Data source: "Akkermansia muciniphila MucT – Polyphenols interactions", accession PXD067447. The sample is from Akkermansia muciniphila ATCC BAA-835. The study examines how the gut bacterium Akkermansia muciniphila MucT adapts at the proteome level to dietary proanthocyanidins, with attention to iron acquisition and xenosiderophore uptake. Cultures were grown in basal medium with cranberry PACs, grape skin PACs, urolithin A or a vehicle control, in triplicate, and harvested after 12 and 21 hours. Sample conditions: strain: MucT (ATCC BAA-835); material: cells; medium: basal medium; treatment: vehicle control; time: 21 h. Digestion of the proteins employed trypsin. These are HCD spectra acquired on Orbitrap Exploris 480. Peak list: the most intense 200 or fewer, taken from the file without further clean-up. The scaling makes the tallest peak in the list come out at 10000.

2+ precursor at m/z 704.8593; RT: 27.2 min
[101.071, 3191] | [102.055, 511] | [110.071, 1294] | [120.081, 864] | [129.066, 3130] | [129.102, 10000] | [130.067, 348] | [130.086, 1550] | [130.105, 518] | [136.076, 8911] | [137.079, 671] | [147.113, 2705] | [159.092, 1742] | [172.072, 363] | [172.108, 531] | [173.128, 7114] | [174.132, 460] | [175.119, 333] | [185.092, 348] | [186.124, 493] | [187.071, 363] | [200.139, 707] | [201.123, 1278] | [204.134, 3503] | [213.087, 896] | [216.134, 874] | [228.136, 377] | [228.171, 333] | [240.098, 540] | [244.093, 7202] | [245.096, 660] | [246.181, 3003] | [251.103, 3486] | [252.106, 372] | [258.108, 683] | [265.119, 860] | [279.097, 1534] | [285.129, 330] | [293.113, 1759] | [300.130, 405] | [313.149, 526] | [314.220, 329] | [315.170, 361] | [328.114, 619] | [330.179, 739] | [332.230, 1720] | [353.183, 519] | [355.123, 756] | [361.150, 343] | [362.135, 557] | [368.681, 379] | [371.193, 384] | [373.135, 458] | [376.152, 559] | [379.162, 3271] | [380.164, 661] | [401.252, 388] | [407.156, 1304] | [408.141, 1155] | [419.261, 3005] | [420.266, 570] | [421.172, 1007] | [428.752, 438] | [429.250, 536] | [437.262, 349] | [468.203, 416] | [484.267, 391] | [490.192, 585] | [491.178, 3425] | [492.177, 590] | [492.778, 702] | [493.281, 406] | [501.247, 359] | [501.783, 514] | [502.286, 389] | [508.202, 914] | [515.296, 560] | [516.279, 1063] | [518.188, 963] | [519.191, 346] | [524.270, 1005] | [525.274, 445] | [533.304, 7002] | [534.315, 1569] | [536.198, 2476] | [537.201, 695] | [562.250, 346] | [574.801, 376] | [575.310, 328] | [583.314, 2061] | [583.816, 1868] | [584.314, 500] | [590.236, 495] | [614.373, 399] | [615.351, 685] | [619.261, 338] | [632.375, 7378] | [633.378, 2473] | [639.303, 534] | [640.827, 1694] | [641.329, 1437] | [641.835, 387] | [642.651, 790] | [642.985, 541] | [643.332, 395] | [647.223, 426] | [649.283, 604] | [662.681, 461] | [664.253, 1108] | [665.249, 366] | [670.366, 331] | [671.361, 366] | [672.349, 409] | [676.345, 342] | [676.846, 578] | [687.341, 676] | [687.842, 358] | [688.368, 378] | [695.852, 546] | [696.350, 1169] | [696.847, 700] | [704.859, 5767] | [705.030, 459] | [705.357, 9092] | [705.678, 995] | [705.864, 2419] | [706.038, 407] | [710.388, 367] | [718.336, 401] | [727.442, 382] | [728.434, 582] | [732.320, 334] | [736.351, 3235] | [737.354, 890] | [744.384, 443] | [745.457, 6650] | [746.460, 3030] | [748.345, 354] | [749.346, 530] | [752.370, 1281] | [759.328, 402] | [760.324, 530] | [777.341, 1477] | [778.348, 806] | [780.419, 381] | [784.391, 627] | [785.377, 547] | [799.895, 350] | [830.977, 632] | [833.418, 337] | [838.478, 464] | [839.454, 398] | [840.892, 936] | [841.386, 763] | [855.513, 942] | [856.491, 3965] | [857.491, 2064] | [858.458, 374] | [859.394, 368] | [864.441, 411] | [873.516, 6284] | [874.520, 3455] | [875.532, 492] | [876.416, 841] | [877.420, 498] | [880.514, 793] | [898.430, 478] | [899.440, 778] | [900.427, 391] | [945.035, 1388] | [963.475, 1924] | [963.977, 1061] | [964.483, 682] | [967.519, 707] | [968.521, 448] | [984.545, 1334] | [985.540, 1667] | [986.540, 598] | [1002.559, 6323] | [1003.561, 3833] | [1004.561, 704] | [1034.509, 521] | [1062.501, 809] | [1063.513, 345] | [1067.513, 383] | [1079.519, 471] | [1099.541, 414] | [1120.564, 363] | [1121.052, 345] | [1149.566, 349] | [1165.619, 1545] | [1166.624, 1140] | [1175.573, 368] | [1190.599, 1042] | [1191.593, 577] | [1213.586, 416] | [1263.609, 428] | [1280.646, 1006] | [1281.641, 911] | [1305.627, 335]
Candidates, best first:
1. GADYEQLVNSKGK	confident, 99%
Calculated mass: 1407.6994 Da
Error: +3.3 ppm
Cleavages seen: 12 of 12
Organism: Akkermansia muciniphila
Measured neutral mass: 1407.704 Da
Peak labels: y1 147.113, y2 204.134, y3 332.230, y4 419.261, y5 533.304, y6 632.375, y7 745.457, y8 873.516, y8++ 437.262, y9 1002.559, y9++ 501.783, y10 1165.619, y10++ 583.314, y11 1280.646, y11++ 640.827, y12++ 676.345, b2 129.066, b3 244.093, b4 407.156, b5 536.198, b6 664.253, b7 777.341, b8 876.416, y1-H2O 129.102, y1-NH3 130.086, y2-H2O 186.124, y3-H2O 314.220, y4-H2O 401.252, y5-H2O 515.296, y5-NH3 516.279, y6-NH3 615.351, y7-H2O 727.442, y7-NH3 728.434, y8-H2O 855.513, y8-NH3 856.491, y8-NH3++ 428.752, y9-H2O 984.545, y9-NH3 985.540, y9-H2O++ 492.778, y10-NH3++ 574.801, b5-H2O 518.188, b7-H2O 759.328, a2 101.071, a4 379.162, a5 508.202, a7 749.346, prec-H2O++ 695.852, prec-NH3++ 696.350, prec++ 704.859, int(AD) 187.071, int(SK) 216.134, int(EQ-H2O) 240.098, int(DY-CO) 251.103, int(EQ) 258.108, int(YE-CO) 265.119, int(DY) 279.097, int(YE) 293.113, int(NSK) 330.179, int(EQL-H2O) 353.183, int(EQL) 371.193, int(DYE) 408.141, int(YEQ) 421.172, immonium E 102.055, immonium Y 136.076, y1-H2O isotope 130.105, immonium Y isotope 137.079, b3 isotope 245.096, int(DY-CO) isotope 252.106, a4 isotope 380.164, y4 isotope 420.266, y9-H2O++ isotope 493.281, y9++ isotope 502.286, b5-H2O isotope 519.191, b5 isotope 537.201, y10++ isotope 583.816, y10++ 2nd isotope 584.314, y6 isotope 633.378, y11++ isotope 641.329, y11++ 2nd isotope 641.835, prec-NH3++ isotope 696.847, prec++ isotope 705.357, prec++ 2nd isotope 705.864, y7 isotope 746.460, b7 isotope 778.348, y8-NH3 isotope 857.491, y8 isotope 874.520, b8 isotope 877.420, y9-NH3 isotope 986.540, y9 isotope 1003.561, y9 2nd isotope 1004.561, y10 isotope 1166.624, y11 isotope 1281.641